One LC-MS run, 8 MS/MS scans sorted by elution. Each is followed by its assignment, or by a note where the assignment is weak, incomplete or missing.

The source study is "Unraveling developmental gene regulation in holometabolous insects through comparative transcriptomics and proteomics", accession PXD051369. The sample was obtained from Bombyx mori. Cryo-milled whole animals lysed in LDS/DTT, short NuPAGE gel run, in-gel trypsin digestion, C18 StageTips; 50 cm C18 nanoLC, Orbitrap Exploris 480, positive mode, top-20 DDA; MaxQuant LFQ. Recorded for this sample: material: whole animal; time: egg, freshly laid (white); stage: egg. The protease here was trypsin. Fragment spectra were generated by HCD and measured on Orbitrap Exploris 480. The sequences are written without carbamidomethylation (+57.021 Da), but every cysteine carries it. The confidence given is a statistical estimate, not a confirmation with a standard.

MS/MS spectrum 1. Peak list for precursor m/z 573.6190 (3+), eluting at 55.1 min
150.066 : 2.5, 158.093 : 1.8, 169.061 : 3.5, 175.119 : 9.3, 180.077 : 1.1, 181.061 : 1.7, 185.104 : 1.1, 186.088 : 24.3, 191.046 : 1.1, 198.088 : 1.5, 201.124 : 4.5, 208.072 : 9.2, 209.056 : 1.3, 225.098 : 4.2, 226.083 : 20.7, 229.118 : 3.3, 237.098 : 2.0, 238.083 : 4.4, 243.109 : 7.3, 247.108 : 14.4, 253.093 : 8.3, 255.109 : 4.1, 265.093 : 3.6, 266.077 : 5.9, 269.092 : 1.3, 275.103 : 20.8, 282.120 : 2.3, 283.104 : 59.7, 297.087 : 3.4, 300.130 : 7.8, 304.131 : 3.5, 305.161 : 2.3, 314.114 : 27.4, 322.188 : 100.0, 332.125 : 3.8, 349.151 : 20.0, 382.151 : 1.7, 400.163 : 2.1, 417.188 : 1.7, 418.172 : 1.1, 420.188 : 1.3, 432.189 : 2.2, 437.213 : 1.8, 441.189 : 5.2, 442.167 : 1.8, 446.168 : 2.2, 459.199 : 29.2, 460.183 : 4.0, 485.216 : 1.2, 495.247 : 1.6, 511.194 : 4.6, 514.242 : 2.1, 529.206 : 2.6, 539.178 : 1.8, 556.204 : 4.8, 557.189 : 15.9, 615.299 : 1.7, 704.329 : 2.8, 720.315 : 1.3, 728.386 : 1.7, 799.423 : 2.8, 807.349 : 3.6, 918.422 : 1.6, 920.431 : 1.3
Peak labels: 720.315: y_6; 807.349: y_7; 920.431: y_8; 615.299: b_5; 728.386: b_6; 799.423: b_7
Rank 1: KLEEDLALSDDTNQK [highly likely, 90%]
Mass error: -1.1 ppm
Share of listed intensity explained: 2%
Cleavages seen: 5 of 14
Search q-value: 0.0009

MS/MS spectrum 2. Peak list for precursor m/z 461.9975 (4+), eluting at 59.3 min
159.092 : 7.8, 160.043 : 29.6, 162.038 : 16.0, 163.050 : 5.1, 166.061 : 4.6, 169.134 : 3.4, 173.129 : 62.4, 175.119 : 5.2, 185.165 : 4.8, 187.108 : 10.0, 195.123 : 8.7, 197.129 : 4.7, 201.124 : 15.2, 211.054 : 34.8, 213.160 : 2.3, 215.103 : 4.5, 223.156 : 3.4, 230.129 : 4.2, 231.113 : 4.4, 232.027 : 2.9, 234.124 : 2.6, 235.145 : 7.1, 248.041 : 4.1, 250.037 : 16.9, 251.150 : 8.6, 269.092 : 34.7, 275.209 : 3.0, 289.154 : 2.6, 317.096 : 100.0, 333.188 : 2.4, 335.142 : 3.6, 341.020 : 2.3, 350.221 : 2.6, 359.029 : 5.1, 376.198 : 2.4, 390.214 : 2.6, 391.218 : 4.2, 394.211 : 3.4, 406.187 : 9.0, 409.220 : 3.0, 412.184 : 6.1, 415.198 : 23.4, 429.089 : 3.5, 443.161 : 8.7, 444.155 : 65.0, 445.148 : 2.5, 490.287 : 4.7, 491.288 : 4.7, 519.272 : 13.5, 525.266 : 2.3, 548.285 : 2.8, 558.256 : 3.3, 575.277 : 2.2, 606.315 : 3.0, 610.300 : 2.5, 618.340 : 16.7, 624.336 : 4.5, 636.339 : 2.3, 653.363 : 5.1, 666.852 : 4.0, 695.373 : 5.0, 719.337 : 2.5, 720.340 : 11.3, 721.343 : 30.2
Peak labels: 275.209: y_2; 624.336: y_5; 666.852: y_11 2+; 606.315: y_5-H2O; 235.145: a_2
Rank 1: YVLHPVFHEVYGEKK [about even, 60%]; else another sequence or form [about even, 40%]

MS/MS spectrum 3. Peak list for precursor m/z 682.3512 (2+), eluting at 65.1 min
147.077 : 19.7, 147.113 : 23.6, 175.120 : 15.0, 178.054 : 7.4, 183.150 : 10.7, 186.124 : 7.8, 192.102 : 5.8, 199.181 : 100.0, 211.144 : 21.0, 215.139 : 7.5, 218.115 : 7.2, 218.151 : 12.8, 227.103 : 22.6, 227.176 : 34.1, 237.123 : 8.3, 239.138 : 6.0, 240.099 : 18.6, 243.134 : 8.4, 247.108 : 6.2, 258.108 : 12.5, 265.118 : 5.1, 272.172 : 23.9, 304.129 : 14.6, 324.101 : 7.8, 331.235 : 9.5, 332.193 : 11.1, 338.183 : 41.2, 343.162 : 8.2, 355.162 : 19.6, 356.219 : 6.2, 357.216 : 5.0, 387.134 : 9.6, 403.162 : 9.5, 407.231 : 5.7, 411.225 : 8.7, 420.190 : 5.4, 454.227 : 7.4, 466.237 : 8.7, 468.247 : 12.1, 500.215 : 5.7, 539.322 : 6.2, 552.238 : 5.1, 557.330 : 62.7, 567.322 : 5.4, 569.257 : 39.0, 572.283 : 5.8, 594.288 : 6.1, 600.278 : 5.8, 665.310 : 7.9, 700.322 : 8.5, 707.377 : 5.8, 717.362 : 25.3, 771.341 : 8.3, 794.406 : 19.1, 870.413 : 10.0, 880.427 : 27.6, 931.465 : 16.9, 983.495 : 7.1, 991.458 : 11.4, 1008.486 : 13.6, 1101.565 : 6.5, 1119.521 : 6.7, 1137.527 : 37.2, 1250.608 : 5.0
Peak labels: 147.113: y_1; 218.151: y_2; 331.235: y_3; 557.330: y_5; 717.362: y_6; 880.427: y_7; 1008.486: y_8; 1137.527: y_9; 1250.608: y_10; 227.176: b_2; 356.219: b_3; 539.322: y_5-H2O; 991.458: y_8-NH3; 1119.521: y_9-H2O; 199.181: a_2; 215.139: IE-CO internal; 227.103: PE internal; 240.099: EQ-H2O internal; 243.134: IE internal; 258.108: EQ internal; 324.101: YC internal; 387.134: CPE internal; 411.225: PEIA internal; 500.215: CPEI internal
Rank 1: IIEQYCPEIAK [almost certain, 99%]
Mass error: +1.8 ppm
Share of listed intensity explained: 52%
Cleavages seen: 9 of 10
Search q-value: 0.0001
Probably mixed in: YTGIHSIFDGQK (2+, m/z 683.34): 265.118: b_2; 332.193: y_3; 572.283: b_5; 594.288: y_5; 707.377: y_6; 794.406: y_7; 931.465: y_8; 1101.565: y_10

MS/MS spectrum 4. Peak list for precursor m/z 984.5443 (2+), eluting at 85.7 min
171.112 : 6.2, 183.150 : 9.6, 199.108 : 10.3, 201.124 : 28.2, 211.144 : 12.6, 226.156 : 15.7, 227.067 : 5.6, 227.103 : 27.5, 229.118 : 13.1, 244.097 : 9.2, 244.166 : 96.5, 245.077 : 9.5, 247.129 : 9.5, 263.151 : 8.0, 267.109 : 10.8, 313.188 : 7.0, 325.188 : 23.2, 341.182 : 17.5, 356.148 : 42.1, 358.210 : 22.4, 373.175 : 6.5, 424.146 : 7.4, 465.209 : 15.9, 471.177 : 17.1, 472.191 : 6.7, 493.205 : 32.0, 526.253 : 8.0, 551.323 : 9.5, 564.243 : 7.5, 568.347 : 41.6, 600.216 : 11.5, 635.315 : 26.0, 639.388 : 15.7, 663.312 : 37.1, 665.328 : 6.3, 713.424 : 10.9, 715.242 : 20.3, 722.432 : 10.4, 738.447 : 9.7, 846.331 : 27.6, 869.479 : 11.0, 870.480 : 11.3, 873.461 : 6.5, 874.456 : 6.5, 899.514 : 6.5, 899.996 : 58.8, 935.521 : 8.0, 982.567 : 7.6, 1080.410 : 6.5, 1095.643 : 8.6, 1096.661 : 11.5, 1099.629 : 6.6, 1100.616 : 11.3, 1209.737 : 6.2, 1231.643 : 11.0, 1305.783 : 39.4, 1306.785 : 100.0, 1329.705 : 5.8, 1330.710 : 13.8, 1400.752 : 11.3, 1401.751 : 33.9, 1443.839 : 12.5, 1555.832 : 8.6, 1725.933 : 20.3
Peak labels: 244.166: y_2; 358.210: y_3; 568.347: y_5; 639.388: y_6; 869.479: y_8; 982.567: y_9; 1095.643: y_10; 1305.783: y_12; 171.112: b_2; 526.253: b_5; 663.312: b_6; 873.461: b_8; 1099.629: b_10; 1329.705: b_12; 1400.752: b_13; 226.156: y_2-H2O; 341.182: y_3-NH3; 551.323: y_5-NH3; 635.315: a_6; 325.188: PLN internal; 356.148: PEE internal; 493.205: PEEH internal; 870.480: y_8 isotope; 874.456: b_8 isotope
Rank 1: VAPEEHPILLTEAPLNPK [almost certain, 99%]
Mass error: +0.6 ppm
Share of listed intensity explained: 45%
Cleavages seen: 10 of 17
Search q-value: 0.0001

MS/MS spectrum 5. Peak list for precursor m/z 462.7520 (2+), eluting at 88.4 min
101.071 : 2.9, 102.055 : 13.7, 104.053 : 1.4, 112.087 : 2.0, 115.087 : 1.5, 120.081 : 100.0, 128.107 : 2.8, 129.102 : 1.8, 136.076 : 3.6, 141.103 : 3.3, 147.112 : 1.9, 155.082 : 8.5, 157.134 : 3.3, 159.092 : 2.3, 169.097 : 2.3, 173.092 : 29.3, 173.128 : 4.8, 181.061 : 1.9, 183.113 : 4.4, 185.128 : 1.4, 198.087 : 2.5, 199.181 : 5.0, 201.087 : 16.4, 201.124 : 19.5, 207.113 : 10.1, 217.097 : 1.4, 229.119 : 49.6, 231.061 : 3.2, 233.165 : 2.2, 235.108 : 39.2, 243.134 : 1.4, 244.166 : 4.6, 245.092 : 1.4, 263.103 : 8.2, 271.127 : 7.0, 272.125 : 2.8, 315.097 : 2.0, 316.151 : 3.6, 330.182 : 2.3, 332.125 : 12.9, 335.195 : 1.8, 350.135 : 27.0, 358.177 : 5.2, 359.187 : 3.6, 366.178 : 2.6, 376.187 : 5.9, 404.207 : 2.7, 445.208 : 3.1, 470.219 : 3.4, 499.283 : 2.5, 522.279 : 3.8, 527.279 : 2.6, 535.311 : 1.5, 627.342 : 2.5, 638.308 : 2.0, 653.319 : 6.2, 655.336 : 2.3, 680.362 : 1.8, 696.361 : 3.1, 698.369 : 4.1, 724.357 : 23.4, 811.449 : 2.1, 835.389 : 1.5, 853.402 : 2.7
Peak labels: 147.112: y_1; 244.166: y_2; 185.128: b_2; 129.102: y_1-H2O; 330.182: b_3-H2O; 157.134: a_2; 120.081: imm(F); 136.076: imm(Y); 159.092: imm(W)
Rank 1: LAYFWPK [more likely than not, 75%]; else another sequence or form [less likely, 25%]

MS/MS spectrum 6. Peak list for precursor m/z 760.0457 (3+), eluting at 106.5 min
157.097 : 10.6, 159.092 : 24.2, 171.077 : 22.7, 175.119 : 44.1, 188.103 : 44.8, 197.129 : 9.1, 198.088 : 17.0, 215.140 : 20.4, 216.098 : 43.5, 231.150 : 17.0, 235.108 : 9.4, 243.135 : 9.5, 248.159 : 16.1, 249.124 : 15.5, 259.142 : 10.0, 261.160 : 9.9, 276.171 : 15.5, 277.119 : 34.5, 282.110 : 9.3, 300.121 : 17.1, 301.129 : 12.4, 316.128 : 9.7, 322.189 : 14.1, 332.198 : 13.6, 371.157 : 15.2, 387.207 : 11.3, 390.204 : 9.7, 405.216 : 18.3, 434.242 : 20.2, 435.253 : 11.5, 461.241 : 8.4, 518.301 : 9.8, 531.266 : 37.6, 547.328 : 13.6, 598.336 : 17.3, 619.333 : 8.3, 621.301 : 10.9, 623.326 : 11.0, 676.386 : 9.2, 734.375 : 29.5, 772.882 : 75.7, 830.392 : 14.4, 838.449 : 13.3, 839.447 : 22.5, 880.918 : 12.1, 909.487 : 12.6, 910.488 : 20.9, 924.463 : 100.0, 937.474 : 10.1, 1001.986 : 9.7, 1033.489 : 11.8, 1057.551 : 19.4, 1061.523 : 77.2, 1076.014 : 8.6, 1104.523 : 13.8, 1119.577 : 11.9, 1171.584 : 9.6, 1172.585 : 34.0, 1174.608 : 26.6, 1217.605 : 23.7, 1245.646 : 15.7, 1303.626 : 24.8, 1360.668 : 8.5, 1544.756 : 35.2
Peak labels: 175.119: y_1; 598.336: y_4; 924.463: y_6; 1061.523: y_7; 531.266: y_7 2+; 1174.608: y_8; 1245.646: y_9; 623.326: y_9 2+; 1360.668: y_10; 1544.756: y_12; 772.882: y_12 2+; 830.392: y_13 2+; 880.918: y_14 2+; 1001.986: y_16 2+; 276.171: b_2; 405.216: b_3; 518.301: b_4; 734.375: b_6; 1033.489: b_9; 1104.523: b_10; 1217.605: b_11; 259.142: b_2-NH3; 387.207: b_3-H2O; 197.129: LT-H2O internal; 215.140: LT internal; 243.135: EL internal; 249.124: FE-CO internal; 261.160: FL internal; 277.119: FE internal; 282.110: DPS-H2O internal; 300.121: DPS internal; 301.129: HY internal; 322.189: ALH internal; 371.157: PSDA internal; 390.204: FEL internal; 621.301: PSDALH internal
Rank 1: KFELTDPSDALHYYYFLR [almost certain, 98%]
Mass error: +2.0 ppm
Share of listed intensity explained: 63%
Cleavages seen: 12 of 17
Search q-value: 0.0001
Probably mixed in: NTMDFAYQLWTK (2+, m/z 759.36): 216.098: b_2; 248.159: y_2; 434.242: y_3; 547.328: y_4; 838.449: y_6; 909.487: y_7; 1171.584: y_9

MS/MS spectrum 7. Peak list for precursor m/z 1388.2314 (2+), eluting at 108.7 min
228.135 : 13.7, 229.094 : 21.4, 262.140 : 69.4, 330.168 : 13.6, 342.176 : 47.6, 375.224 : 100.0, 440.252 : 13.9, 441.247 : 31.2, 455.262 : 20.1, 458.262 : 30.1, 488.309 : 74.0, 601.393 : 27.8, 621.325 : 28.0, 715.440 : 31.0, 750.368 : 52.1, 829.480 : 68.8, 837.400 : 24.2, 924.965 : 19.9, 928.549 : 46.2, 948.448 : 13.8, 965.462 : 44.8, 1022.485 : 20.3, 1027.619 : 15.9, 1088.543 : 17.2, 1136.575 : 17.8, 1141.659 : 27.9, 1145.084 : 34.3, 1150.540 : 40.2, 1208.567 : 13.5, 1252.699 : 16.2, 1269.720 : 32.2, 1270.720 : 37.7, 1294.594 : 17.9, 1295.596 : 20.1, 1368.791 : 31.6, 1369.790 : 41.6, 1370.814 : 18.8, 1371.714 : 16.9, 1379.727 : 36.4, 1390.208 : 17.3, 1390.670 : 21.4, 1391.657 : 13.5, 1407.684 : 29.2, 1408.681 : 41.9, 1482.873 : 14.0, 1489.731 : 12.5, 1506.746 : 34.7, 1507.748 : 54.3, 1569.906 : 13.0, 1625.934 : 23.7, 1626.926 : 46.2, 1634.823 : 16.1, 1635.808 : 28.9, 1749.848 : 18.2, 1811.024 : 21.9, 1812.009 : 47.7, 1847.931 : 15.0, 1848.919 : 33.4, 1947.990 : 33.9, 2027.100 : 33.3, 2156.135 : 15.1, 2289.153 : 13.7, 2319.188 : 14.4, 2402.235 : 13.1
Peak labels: 262.140: y_2; 375.224: y_3; 488.309: y_4; 601.393: y_5; 715.440: y_6; 829.480: y_7; 928.549: y_8; 1027.619: y_9; 1141.659: y_10; 1269.720: y_11; 1368.791: y_12; 1625.934: y_15; 1811.024: y_17; 458.262: b_4; 621.325: b_5; 750.368: b_6; 837.400: b_7; 965.462: b_8; 1022.485: b_9; 1150.540: b_10; 1294.594: b_12; 1407.684: b_13; 1506.746: b_14; 1634.823: b_15; 1847.931: b_17; 1252.699: y_11-NH3; 440.252: b_4-H2O; 1489.731: b_14-NH3; 1379.727: parent-NH3 2+; 228.135: VQ internal; 229.094: NN internal; 330.168: SLE internal; 342.176: VQN internal; 441.247: VQNV internal; 455.262: IVQN internal; 1270.720: y_11 isotope; 1295.596: b_12 isotope; 1369.790: y_12 isotope; 1408.681: b_13 isotope; 1507.748: b_14 isotope; 1626.926: y_15 isotope
Rank 1: KSLEYESQGQGSIVQNVVNNLIIDK [almost certain, 99%]
Mass error: +1.2 ppm
Share of listed intensity explained: 74%
Cleavages seen: 19 of 24
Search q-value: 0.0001

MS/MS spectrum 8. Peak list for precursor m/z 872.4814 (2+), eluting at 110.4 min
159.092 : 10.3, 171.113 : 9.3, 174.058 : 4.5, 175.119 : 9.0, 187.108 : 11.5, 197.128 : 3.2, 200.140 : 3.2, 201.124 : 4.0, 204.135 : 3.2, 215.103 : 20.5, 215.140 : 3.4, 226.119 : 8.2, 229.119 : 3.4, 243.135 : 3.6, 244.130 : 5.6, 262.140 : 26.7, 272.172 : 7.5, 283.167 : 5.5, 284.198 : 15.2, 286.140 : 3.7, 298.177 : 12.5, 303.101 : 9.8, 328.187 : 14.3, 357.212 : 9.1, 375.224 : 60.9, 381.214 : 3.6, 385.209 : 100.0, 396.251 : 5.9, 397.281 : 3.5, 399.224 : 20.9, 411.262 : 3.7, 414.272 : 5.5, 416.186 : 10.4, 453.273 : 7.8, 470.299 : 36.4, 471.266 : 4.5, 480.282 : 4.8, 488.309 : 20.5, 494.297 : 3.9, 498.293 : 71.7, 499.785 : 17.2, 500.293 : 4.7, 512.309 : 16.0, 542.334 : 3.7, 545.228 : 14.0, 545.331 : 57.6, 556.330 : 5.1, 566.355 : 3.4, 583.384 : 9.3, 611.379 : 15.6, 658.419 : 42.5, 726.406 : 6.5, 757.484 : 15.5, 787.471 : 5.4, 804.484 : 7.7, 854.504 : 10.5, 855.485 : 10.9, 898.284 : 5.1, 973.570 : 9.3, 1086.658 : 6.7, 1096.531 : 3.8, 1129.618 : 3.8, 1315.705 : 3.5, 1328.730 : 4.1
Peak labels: 204.135: y_2; 414.272: y_4; 787.471: y_8; 973.570: y_10; 1086.658: y_11; 174.058: b_1; 303.101: b_2; 416.186: b_3; 545.228: b_4; 187.108: y_2-NH3
Rank 1: [+42.0106]-MEIEILSVSSAKPLGK [highly likely, 90%]
Mass error: -0.3 ppm
Share of listed intensity explained: 9%
Cleavages seen: 9 of 15
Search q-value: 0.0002